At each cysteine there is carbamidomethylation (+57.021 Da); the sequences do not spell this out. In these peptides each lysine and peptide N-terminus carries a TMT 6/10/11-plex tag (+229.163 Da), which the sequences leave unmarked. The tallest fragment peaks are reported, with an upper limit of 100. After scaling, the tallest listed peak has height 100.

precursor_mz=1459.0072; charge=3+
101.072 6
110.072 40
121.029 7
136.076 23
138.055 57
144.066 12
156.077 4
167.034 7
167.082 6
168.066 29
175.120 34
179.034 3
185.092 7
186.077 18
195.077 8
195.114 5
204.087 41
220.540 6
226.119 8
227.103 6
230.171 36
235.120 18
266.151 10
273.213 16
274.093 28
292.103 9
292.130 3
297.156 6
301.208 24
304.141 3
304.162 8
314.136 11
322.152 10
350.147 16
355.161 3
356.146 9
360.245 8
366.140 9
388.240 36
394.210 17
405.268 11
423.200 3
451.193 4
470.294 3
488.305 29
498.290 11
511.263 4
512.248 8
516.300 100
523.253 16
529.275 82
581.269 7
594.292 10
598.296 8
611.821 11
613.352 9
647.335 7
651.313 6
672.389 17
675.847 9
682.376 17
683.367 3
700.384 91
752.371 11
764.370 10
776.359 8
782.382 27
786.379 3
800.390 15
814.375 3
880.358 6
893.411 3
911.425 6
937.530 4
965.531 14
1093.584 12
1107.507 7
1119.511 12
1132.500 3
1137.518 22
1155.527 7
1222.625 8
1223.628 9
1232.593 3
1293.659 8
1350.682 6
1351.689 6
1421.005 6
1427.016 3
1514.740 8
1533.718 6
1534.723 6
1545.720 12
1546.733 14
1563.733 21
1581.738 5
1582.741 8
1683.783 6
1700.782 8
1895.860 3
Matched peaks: y1 +R at 175.120, y2 +E at 304.162, y4 +PQ at 529.275, y7 +PSS[+79.9663] at 880.358, b1 +A at 301.208, b2 +S at 388.240, b3 +Q at 516.300, b4 +P at 613.352, b5 +S at 700.384, b8 +PPA at 965.531, b9 +Q at 1093.584, b10 +E at 1222.625, b11 +A at 1293.659, b12 +G at 1350.682, y4-H2O at 511.263, y4-NH3 at 512.248, y5-H3PO4 at 598.296, y7-H3PO4 at 782.382, y8-H3PO4 at 911.425, y10-H3PO4 at 1137.518, y14-H3PO4 at 1563.733, y15-H3PO4 at 1700.782, b3-H2O at 498.290, b5-H2O at 682.376, a1 at 273.213, a2 at 360.245, a3 at 488.305, a5 at 672.389, a8 at 937.530, int. PS-H2O at 167.082, int. PS at 185.092, int. PP at 195.114, int. QP at 226.119, int. PE at 227.103, int. HP at 235.120, int. PPA at 266.151, int. AGY at 292.130, int. PAQ at 297.156, int. HPS-H2O at 304.141, int. TPD at 314.136, int. HPS at 322.152, int. PDH at 350.147, int. PQE at 355.161, int. PEE at 356.146, int. PPAQ at 394.210, int. TPDH at 451.193, int. PPAQE at 523.253, int. PPAQEA at 594.292, Imm-Q at 101.072, Imm-H at 110.072, Imm-Y at 136.076, cleaved tag at 230.171, b10 isotope at 1223.628, b12 isotope at 1351.689
First choice: ASQPSPPAQEAGYSTLAQSYTPDHPSELPEEPSS[+79.9663]PQER (prob. 0.95)
Modifications: phosphorylation on S34
Calculated mass: 4373.9804 Da
Error: +4.4 ppm
Backbone bonds with an ion: 14 of 37
Protein's organism: Mus musculus
Measured neutral mass: 4374.000 Da

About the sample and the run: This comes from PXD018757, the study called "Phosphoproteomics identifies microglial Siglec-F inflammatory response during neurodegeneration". Organism: Mus musculus. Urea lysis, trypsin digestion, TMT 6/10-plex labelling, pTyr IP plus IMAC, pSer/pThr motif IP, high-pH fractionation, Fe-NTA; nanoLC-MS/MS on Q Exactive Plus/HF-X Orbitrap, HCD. Sample details: method: TMT labelled, phosphopeptide enrichment, LC-MS/MS. For digestion, trypsin was used. The experiment used HCD for fragmentation.